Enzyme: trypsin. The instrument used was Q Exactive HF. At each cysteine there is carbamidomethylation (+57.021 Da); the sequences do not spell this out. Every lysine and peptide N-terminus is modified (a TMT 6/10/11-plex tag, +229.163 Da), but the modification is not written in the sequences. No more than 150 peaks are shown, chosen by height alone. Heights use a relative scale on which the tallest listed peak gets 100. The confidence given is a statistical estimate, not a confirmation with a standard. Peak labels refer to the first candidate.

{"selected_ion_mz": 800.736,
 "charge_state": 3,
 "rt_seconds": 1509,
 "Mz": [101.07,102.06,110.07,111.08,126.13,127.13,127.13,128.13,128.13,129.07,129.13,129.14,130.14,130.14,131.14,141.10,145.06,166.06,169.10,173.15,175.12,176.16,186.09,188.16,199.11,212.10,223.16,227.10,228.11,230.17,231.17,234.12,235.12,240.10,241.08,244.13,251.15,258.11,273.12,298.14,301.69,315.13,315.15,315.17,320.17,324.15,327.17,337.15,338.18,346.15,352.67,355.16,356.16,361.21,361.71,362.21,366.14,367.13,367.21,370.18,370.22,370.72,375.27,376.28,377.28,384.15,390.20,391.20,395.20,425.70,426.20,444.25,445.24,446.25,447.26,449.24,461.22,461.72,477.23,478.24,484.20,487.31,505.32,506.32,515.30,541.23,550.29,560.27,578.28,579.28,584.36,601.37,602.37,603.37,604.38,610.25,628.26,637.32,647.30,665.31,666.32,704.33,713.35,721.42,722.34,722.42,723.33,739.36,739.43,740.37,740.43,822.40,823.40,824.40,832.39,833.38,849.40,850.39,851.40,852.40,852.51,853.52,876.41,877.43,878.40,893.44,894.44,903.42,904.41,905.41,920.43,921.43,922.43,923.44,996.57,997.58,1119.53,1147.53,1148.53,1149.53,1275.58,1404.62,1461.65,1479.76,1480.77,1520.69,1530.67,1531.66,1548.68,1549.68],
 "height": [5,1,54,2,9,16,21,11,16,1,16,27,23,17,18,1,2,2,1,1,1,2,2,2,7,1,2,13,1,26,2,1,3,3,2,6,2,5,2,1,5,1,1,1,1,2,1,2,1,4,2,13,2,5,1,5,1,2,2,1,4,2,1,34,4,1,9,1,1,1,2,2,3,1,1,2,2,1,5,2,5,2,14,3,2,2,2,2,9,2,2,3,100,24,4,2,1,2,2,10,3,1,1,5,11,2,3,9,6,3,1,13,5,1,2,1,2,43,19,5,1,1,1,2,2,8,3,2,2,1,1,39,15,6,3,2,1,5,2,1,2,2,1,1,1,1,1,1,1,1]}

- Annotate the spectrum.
  376.28 = y1 +K, 505.32 = y2 +E, 602.37 = y3 +P, 301.69 = y3++, 739.43 = y4 +H, 370.22 = y4++, 852.51 = y5 +L, 996.57 = y7 +GS, 1479.76 = y11, 390.20 = b1 +C, 477.23 = b2 +S, 578.28 = b3 +T, 665.31 = b4 +S, 722.34 = b5 +G, 850.39 = b6 +Q, 921.43 = b7 +A, 1147.53 = b9 +PE, 1275.58 = b10 +Q, 1404.62 = b11 +E, 1461.65 = b12 +G, 1548.68 = b13 +S, 487.31 = y2-H2O, 584.36 = y3-H2O, 721.42 = y4-H2O, 361.21 = y4-H2O++, 560.27 = b3-H2O, 647.30 = b4-H2O, 704.33 = b5-H2O, 832.39 = b6-H2O, 903.42 = b7-H2O, 904.41 = b7-NH3, 1530.67 = b13-H2O, 362.21 = a1, 449.24 = a2, 550.29 = a3, 637.32 = a4, 822.40 = a6, 893.44 = a7, 1119.53 = a9, 1520.69 = a13, 141.10 = int(AP-CO), 145.06 = int(SG), 169.10 = int(AP), 186.09 = int(GQ), 199.11 = int(PE-CO), 223.16 = int(LH-CO), 227.10 = int(PE), 235.12 = int(HP), 240.10 = int(EQ-H2O), 251.15 = int(LH), 258.11 = int(EQ), 273.12 = int(SGQ), 298.14 = int(APE), 315.13 = int(QEG), 320.17 = int(SLH-H2O), 337.15 = int(PEQ-H2O), 338.18 = int(SLH), 355.16 = int(PEQ), 395.20 = int(GSLH), 426.20 = int(QAPE), 484.20 = int(PEQE), 541.23 = int(PEQEG), 628.26 = int(PEQEGS), 101.07 = imm. Q, 102.06 = imm. E, 110.07 = imm. H, 230.17 = tag ion, 126.13 = reporter, 127.13 = reporter, 127.13 = reporter, 128.13 = reporter, 128.13 = reporter, 129.13 = reporter, 129.14 = reporter, 130.14 = reporter, 130.14 = reporter, 131.14 = reporter, 111.08 = imm. H isotope, 228.11 = int(PE) isotope, 231.17 = tag ion isotope, 356.16 = int(PEQ) isotope, 361.71 = y4-H2O++ isotope, 370.72 = y4++ isotope, 377.28 = y1 isotope, 391.20 = b1 isotope, 478.24 = b2 isotope, 506.32 = y2 isotope, 579.28 = b3 isotope, 603.37 = y3 isotope, 604.38 = y3 2nd isotope, 666.32 = b4 isotope, 722.42 = y4-H2O isotope, 723.33 = b5 isotope, 740.43 = y4 isotope, 823.40 = a6 isotope, 824.40 = a6 2nd isotope, 851.40 = b6 isotope, 852.40 = b6 2nd isotope, 853.52 = y5 isotope, 894.44 = a7 isotope, 905.41 = b7-NH3 isotope, 922.43 = b7 isotope, 923.44 = b7 2nd isotope, 997.58 = y7 isotope, 1148.53 = b9 isotope, 1149.53 = b9 2nd isotope, 1480.77 = y11 isotope, 1549.68 = b13 isotope

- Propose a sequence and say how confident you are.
  CSTSGQAPEQEGSLHPEK
P(correct): 0.99

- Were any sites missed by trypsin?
  Zero.